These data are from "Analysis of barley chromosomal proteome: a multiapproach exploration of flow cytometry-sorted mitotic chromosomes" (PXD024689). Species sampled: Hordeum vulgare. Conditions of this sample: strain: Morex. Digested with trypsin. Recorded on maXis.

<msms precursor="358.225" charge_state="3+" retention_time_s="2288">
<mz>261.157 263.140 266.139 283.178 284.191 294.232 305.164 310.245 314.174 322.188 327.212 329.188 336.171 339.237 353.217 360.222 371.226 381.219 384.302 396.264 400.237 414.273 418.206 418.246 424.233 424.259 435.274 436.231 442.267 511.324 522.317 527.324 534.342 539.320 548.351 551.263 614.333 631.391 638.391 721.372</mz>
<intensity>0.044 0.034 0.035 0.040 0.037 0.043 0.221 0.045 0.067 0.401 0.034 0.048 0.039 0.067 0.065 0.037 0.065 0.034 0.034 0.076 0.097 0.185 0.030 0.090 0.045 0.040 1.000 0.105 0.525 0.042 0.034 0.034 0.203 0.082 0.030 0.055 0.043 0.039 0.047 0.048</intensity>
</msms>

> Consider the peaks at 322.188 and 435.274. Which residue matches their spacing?
The match is leucine or isoleucine (L/I): gap 113.086, residue mass 113.084.

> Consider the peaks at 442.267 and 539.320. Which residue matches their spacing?
Peak-to-peak difference 97.053; matches proline (P), residue mass 97.053.

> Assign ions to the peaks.
322.188 → y(2) +FR
435.274 → y(3) +L
534.342 → y(4) +V
631.391 → y(5) +P
371.226 → b(3) +KIE
442.267 → b(4) +A
539.320 → b(5) +P
638.391 → b(6) +V
305.164 → y(2)-NH3
418.246 → y(3)-NH3
353.217 → b(3)-H2O
424.259 → b(4)-H2O
261.157 → b(5)-H2O^2
414.273 → a(4)
511.324 → a(5)
314.174 → internal IEA

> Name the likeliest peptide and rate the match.
KIEAPVLFR
Estimated probability: 99%

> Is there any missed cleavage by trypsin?
1, namely after K1.